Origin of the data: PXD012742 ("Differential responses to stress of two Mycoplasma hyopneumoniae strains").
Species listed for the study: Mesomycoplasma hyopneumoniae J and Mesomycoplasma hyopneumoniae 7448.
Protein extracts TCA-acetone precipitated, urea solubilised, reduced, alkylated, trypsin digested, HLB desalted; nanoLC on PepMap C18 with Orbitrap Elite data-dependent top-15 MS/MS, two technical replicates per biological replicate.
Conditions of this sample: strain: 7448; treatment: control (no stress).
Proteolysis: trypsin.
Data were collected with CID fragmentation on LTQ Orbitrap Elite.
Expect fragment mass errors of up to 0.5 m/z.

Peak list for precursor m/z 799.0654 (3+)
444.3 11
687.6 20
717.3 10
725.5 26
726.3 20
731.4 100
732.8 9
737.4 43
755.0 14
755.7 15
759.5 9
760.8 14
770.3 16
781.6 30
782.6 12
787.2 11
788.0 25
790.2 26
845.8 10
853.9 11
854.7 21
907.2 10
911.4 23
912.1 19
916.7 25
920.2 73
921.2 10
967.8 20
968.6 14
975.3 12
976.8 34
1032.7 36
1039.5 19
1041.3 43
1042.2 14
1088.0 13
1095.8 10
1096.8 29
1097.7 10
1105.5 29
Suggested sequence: SVQEIMEKLQNYKNENKGEN
Estimated confidence: 99%
Competing matches: none found
Modified residues: none | Elemental formula: C100H163N29O37S | Cleavages seen: 11 of 19 | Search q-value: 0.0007 | Taxon: Mesomycoplasma hyopneumoniae | Neutral mass: 2394.174 Da
Identified fragments: 444.3: b4 | 726.3: y12(2+) | 732.8: b12(2+) | 737.4: y18(3+) | 770.3: y19(3+) | 790.2: y13(2+) | 854.7: y14(2+) | 920.2: y15(2+) | 975.3: b16(2+) | 976.8: y16(2+) | 1039.5: b17(2+) | 1041.3: y17(2+) | 1105.5: y18(2+)